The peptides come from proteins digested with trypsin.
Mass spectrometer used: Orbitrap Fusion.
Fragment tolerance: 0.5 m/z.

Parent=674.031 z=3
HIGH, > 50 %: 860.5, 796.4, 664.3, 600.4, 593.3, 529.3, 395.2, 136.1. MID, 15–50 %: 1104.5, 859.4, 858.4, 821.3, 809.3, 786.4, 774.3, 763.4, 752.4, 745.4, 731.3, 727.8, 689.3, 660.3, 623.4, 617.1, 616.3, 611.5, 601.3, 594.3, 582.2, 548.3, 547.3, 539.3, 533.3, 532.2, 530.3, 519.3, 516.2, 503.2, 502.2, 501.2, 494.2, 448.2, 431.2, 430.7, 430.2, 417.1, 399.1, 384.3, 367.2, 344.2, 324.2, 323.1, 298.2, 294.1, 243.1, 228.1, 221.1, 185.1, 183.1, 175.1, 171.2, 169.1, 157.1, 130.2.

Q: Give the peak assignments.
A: 294.1 y2 +M(ox)K, 395.2 y3 +T, 494.2 y4 +V, 593.3 y5 +V, 664.3 y6 +A, 763.4 y7 +V, 860.5 y8 +P, 430.7 y8^2, 221.1 b2 +YG, 448.2 b4 +LN, 547.3 b5 +V, 660.3 b6 +L, 731.3 b7 +A, 745.4 y7-H2O, 430.2 b4-H2O, 136.1 imm. Y

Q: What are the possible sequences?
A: YGLNVLASDLNPVAVVTM(ox)K, probability 99%

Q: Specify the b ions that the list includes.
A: b2, b4, b5, b6 and b7.

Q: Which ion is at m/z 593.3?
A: mz=593.3; ion=y5; description=the last 5 residues (VVTMK), charge 1+

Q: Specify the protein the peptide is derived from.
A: DUF1156 domain-containing protein (Tery_3117, Q10ZS4), residues 136 to 154 (other genes whose proteins hold it: 1).

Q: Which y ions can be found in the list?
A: y2, y3, y4, y5, y6, y7 and y8.